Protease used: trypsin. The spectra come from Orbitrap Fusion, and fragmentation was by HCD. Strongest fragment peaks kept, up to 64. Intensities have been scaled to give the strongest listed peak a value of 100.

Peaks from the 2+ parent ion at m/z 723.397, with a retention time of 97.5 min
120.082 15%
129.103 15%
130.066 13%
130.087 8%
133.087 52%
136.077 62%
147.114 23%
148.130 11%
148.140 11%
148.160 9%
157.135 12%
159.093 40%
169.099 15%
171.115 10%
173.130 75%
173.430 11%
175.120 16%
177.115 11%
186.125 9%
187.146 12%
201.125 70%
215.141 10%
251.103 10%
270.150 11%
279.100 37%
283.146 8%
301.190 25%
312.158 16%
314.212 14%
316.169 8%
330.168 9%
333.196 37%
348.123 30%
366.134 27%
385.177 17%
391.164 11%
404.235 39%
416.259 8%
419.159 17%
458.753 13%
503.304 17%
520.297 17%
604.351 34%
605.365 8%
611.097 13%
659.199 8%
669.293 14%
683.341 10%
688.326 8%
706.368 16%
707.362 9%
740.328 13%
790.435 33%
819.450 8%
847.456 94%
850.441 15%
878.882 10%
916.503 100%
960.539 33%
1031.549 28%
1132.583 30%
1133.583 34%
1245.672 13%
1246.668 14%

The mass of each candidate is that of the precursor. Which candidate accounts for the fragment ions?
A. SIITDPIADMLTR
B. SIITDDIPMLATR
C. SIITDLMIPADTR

A
Looking at matched b and y ions, we get 10 for A, 7 for B and 7 for C.

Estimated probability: 99%
Peak labels: 173.13: a2, 175.12: y1, 201.13: b2, 312.16: ITD-H2O internal, 314.21: b3, 330.17: ITD internal, 458.75: y8 2+, 520.30: y4, 706.37: y6, 819.45: y7, 916.50: y8, 1132.58: y10, 1133.58: y10 M+1, 1245.67: y11, 1246.67: y11 M+1